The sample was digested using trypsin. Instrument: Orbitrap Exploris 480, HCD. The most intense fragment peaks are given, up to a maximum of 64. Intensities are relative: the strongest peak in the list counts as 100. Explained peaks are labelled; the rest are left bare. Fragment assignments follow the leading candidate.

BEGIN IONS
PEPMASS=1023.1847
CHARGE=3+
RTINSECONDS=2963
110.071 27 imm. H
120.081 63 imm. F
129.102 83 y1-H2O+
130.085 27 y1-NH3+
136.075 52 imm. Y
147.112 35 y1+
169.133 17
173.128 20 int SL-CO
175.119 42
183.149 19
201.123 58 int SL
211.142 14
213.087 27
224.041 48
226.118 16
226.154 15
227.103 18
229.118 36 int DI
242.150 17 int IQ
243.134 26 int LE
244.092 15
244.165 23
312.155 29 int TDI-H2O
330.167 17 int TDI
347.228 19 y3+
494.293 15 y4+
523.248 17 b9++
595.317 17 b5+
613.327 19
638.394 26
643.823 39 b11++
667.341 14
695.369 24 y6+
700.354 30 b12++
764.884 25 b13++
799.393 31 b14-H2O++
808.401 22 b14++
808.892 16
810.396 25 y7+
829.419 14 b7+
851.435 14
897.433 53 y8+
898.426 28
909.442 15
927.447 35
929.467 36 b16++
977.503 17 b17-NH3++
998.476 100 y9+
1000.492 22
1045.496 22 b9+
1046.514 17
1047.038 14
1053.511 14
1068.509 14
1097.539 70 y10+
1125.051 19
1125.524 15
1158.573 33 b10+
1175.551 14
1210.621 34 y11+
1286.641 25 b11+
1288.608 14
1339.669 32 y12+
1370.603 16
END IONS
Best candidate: SKEHLYATDIQLESLELVTSDSNFSLK, 0.99
PTMs: none
Calculated monoisotopic mass: 3066.5397 Da
Precursor error: -2.4 ppm
Matched intensity: 67%
Cleavages seen: 18 of 26
Observed mass: 3066.532 Da
Residues the ladder does not order: S1-L5, Y6-A7, T8-D9, S22-N23, S25-L26